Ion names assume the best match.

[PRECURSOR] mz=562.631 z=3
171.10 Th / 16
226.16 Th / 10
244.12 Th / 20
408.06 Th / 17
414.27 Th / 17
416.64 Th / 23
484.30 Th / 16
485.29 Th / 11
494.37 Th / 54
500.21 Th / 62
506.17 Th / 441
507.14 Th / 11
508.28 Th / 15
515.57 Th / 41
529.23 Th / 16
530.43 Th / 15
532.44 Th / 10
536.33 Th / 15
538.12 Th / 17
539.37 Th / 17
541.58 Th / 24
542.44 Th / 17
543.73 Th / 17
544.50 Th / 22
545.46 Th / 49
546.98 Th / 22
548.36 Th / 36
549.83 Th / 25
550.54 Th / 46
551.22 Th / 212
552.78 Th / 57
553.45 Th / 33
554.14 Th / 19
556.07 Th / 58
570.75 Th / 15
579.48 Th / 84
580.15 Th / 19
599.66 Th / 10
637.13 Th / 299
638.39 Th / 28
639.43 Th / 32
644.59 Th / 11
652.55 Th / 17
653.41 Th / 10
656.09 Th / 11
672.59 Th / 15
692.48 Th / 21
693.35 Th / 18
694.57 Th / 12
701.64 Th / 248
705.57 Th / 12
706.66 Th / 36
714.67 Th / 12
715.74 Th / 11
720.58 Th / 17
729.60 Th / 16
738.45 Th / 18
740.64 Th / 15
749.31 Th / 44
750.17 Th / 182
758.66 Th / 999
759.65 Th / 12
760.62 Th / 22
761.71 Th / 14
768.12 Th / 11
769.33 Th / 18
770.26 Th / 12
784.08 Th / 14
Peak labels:
- 579.48: y10++
- 637.13: y11++ +D
- 701.64: y12++ +E
- 758.66: y13++ +N
- 506.17: y13+++
Likeliest peptide: GLNEDQNTGIEIVRK
Estimated confidence: 99%
Modifications: none; Molecular formula: C70H120N22O26; Monoisotopic mass: 1684.8744 Da

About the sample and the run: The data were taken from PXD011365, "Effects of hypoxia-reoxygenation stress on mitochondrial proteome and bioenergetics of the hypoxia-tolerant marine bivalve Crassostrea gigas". Sample: Magallana gigas. Sample conditions: material: gill mitochondria. Protease for the digest: trypsin. Dissociation method: CID. Expect fragment mass errors of up to 0.5 m/z.